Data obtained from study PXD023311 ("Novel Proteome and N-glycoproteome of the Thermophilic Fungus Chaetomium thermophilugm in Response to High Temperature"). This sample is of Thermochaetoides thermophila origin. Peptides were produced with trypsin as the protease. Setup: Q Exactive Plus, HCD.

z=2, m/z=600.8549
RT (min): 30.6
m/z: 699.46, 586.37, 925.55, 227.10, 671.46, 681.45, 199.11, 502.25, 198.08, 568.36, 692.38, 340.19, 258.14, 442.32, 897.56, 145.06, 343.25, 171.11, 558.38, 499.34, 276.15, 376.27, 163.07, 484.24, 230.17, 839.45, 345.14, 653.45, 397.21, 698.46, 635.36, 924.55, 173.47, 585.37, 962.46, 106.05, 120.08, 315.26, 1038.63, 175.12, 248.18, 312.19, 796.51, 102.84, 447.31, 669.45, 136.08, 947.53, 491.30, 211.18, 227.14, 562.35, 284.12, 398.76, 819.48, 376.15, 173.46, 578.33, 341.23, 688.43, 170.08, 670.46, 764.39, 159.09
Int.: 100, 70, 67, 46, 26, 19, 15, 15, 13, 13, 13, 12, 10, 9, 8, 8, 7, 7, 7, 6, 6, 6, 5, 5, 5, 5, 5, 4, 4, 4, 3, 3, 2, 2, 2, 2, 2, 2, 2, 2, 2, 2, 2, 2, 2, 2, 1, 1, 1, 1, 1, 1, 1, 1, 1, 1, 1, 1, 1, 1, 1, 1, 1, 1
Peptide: [+229.1629]-LVGSIPELGS (almost certain, 99%)
Elemental formula: C51[13C]4H94N11[15N]O17
Precursor error: -1.0 ppm
Backbone bonds with an ion: 9 of 9
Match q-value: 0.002
Species: Chaetomium thermophilum
Neutral mass: 1199.695 Da
Termini: one end was not made by the enzyme
What each peak is: 106.05 y1 | 163.07 y2 | 276.15 y3 | 502.25 y5 | 343.25 b1 | 442.32 b2 | 499.34 b3 | 586.37 b4 | 699.46 b5 | 796.51 b6 | 925.55 b7 | 1038.63 b8 | 145.06 y2-18 | 258.14 y3-18 | 484.24 y5-18 | 568.36 b4-18 | 681.45 b5-18 | 315.26 a1 | 558.38 a4 | 671.46 a5 | 897.56 a7 | 171.11 int LG | 199.11 int PE-28 | 227.10 int PE | 340.19 int IPE | 397.21 int PELG | 230.17 cleaved tag